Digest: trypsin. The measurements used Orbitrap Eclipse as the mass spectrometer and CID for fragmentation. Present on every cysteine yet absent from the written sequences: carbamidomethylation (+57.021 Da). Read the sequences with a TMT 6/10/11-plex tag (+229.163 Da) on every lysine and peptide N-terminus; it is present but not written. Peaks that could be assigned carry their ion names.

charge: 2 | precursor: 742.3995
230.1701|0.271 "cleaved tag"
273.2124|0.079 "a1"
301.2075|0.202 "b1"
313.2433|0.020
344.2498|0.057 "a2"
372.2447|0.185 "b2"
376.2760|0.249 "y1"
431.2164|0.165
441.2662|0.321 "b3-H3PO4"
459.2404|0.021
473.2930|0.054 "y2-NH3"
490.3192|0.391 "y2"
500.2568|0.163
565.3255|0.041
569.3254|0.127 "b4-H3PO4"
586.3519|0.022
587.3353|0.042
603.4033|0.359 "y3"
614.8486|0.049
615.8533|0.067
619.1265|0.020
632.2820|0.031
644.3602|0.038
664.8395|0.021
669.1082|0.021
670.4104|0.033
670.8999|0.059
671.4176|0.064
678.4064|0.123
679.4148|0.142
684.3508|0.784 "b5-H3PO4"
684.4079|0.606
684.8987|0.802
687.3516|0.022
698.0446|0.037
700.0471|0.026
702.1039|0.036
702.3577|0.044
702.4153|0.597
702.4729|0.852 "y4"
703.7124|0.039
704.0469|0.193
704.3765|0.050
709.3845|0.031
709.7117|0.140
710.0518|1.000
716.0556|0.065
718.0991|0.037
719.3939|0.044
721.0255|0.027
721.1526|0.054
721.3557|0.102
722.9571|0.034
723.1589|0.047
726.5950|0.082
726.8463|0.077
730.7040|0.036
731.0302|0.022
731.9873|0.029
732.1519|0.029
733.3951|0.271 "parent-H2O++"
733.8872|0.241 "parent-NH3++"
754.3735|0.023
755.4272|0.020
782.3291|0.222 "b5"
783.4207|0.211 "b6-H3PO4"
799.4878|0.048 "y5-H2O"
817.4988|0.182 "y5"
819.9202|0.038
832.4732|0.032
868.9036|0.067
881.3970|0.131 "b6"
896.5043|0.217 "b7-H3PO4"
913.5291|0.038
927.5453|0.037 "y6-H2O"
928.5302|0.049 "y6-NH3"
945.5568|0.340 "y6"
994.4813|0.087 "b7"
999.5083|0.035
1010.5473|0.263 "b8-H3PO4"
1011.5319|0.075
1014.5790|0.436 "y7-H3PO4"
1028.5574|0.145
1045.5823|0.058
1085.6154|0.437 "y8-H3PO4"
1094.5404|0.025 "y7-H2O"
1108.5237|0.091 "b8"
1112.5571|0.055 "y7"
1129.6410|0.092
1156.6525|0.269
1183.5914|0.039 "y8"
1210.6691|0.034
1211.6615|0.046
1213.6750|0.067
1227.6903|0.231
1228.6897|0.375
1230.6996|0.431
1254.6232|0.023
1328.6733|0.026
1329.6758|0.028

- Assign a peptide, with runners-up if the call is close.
  1. AAS[Phospho]QDVLNK (prob. 99%)

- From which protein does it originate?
  Eukaryotic translation initiation factor 2-alpha kinase PK4 (PK4, C6KTB8), residues 1895 to 1903.

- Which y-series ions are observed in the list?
  y1, y2, y3, y4, y5, y6, y7 and y8.

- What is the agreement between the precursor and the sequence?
  The calculated value is m/z 742.3997, and the resulting error is -0.3 ppm.